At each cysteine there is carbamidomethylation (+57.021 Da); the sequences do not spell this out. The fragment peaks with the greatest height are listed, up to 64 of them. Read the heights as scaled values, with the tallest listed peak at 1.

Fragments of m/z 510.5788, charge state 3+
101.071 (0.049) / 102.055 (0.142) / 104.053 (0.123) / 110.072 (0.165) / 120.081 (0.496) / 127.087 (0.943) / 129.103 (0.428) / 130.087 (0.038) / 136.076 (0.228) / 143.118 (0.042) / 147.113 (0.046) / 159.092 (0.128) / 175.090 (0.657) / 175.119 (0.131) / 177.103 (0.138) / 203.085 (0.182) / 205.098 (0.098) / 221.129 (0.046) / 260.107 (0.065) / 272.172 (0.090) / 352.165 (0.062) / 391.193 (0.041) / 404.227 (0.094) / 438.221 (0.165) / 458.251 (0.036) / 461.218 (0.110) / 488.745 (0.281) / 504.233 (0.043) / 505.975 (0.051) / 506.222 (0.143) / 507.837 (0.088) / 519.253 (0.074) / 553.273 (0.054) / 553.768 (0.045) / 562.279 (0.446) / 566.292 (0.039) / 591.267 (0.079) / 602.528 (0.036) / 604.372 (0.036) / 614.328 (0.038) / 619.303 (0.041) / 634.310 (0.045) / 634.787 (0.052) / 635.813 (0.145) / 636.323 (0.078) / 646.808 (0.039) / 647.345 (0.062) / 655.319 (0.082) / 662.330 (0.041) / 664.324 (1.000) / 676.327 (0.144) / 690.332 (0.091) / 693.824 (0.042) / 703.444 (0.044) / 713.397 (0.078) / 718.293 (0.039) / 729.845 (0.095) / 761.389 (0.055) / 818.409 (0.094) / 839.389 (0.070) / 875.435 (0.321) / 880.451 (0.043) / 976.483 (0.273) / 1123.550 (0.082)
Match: AMGFFTGGNKDQTR
Estimated confidence: very strong, 99%
Theoretical neutral mass: 1528.7093 Da | Precursor error: +3.5 ppm | Explained intensity: 58% | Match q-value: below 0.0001 | Precursor neutral mass: 1528.715 Da | Stretches of unproven order: Q12-T13
Explained peaks: imm(Q) (101.071); imm(M) (104.053); imm(F) (120.081); a2 (175.090); y1 (175.119); int. GF-CO (177.103); b2 (203.085); int. GF (205.098); b3 (260.107); int. GFF (352.165); y3 (404.227); y8^2 (438.221); y9^2 (488.745); y4 (519.253); y10-H2O^2 (553.273); y10-NH3^2 (553.768); y10^2 (562.279); y11^2 (635.813); y5 (647.345); y12-H2O^2 (655.319); y12^2 (664.324); y13^2 (729.845); y6 (761.389); y7 (818.409); y8 (875.435); y9 (976.483); y10 (1123.550)

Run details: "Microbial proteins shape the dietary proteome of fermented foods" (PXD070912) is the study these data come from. Sample conditions: material: tempeh; extract: SDS lysate, S-Trap tryptic peptides. Protease used: trypsin. Precursors were fragmented using HCD; instrument: Orbitrap Exploris 480.